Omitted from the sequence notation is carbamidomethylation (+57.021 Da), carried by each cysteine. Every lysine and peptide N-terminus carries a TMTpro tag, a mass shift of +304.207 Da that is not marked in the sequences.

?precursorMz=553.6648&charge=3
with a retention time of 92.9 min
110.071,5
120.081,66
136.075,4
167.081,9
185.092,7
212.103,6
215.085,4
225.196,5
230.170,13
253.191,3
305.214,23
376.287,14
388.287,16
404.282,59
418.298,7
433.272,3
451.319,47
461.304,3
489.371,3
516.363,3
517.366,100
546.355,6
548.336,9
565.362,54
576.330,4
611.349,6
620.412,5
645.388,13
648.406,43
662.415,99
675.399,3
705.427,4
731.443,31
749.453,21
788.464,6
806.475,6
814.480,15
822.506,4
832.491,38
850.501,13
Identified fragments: 451.319 -> y1, 565.362 -> y2, 662.415 -> y3, 404.282 -> b1, 517.366 -> b2, 648.406 -> b3, 749.453 -> b4, 850.501 -> b5, 548.336 -> y2-NH3, 645.388 -> y3-NH3, 731.443 -> b4-H2O, 832.491 -> b5-H2O, 376.287 -> a1, 489.371 -> a2, 620.412 -> a3, 822.506 -> a5, 212.103 -> PN internal, 120.081 -> imm. F, 305.214 -> tag ion
Possible sequences:
1) VLMTTFPNK (firm)
Modifications: only the fixed ones
Error: +0.2 ppm
Share of listed intensity explained: 83%
Bonds covered: 8 of 8
Protein's organism: Mus musculus
Cleavage: one end was not made by the enzyme
Order not shown by the fragments: none

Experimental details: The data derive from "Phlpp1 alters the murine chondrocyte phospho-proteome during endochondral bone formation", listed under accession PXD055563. Taxon: Mus musculus. Sample conditions: material: chondrocytes; extract: total protein (unenriched); fraction: 12. Protease used: trypsin. MS/MS acquired on Orbitrap Fusion Lumos.